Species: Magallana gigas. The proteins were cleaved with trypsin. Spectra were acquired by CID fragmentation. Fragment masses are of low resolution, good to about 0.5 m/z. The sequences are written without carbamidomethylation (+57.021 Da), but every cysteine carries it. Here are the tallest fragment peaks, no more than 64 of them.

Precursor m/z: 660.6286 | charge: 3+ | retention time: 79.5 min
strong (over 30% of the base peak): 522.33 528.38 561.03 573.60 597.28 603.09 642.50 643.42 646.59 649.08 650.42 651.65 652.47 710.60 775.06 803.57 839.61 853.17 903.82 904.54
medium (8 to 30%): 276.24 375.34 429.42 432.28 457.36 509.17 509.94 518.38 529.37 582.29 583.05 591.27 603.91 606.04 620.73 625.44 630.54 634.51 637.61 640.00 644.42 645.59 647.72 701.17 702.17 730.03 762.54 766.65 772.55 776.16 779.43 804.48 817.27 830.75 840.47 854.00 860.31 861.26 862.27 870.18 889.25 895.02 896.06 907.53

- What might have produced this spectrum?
  (ac)-MEEEQQQQQEQFVTR (0.99)

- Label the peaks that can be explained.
  276.24: y2
375.34: y3
432.28: b3
518.38: y8(2+)
522.33: y4
528.38: b8-H2O(2+)
561.03: b4
582.29: y9(2+)
646.59: y10(2+)
650.42: y5
710.60: y11(2+)
730.03: b11(2+)
775.06: y12(2+)
779.43: y6
803.57: b12(2+)
817.27: b6
839.61: y13(2+)
853.17: b13(2+)
903.82: y14(2+) or b14(2+)
907.53: y7

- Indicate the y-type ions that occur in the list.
  y2, y3, y4, y5, y6, y7, y8, y9, y10, y11, y12 and y13.